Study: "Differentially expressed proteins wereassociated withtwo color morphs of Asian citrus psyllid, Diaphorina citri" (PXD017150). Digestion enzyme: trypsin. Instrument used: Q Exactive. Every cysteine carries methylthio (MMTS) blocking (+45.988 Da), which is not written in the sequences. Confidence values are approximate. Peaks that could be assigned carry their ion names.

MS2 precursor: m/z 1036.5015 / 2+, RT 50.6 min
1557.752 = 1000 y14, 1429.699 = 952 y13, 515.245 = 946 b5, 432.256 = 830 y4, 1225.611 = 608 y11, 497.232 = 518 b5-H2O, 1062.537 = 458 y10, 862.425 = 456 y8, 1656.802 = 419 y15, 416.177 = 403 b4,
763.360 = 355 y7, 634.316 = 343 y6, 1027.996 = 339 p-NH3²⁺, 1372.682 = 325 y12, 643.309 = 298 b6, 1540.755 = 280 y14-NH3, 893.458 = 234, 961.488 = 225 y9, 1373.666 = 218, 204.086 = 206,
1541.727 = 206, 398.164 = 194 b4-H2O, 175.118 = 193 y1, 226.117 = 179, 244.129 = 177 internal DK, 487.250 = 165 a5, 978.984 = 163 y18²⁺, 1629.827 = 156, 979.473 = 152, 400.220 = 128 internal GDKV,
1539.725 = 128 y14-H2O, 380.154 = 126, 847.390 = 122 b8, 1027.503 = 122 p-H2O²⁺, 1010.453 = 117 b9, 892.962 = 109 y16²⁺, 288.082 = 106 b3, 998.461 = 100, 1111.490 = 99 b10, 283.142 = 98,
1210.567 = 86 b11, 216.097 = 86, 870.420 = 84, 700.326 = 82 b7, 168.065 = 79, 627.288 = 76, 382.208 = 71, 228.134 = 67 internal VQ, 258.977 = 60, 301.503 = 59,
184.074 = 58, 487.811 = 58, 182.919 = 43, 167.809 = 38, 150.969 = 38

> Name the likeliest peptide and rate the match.
DGDKVQGFYTVVESDGSLR, probability 99%